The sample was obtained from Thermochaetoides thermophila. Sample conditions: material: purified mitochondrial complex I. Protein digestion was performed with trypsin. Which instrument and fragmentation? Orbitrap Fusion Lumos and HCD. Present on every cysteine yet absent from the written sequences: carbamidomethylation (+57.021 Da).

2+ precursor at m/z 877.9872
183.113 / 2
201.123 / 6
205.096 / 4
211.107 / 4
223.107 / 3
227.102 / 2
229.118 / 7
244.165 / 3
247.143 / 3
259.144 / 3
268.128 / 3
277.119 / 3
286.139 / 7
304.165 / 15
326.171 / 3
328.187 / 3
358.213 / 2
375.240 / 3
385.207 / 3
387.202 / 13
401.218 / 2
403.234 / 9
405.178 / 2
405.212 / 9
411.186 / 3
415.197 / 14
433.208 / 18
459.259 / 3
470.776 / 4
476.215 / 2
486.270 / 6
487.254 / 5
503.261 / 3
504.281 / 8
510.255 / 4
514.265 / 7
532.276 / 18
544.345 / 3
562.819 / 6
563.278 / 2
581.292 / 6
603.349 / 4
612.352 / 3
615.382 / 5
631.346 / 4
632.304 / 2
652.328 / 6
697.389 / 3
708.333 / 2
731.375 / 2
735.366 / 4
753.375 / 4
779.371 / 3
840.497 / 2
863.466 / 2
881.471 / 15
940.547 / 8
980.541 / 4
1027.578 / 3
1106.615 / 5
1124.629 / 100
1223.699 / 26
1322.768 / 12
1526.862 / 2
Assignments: y2 = 244.165, y5 = 544.345, y6 = 615.382, y9 = 940.547, y9²⁺ = 470.776, y10 = 1027.578, y11 = 1124.629, y11²⁺ = 562.819, y12 = 1223.699, y12²⁺ = 612.352, y13 = 1322.768, y15 = 1526.862, b2 = 229.118, b3 = 286.139, b4 = 433.208, b5 = 532.276, b6 = 631.346, y11-H2O = 1106.615, y12-H2O²⁺ = 603.349, b2-H2O = 211.107, b3-H2O = 268.128, b4-H2O = 415.197, b5-H2O = 514.265, a2 = 201.123, a4 = 405.212, a5 = 504.281, internal GF = 205.096, internal PE = 227.102, internal FV = 247.143, internal VGF = 304.165, internal PEV = 326.171, internal VGFV = 403.234, internal PSPE = 411.186, internal PSPEV = 510.255, internal PSPEVA = 581.292
Putative IDs:
1) EVGFVVPSPEVAATKPK (99%)
Modified residues: none
Calculated mass: 1753.9614 Da
Share of listed intensity explained: 75%
Bonds covered: 10 of 16
Protein match: NADH-ubiquinone oxidoreductase 78 kDa subunit, mitochondrial (CTHT_0005960, G0RYA1)
Protein's organism: Chaetomium thermophilum
Precursor neutral mass: 1753.960 Da
Termini: one end was not made by the enzyme
Order not shown by the fragments: E1-V2, P9-V11, A13-K15, P16-K17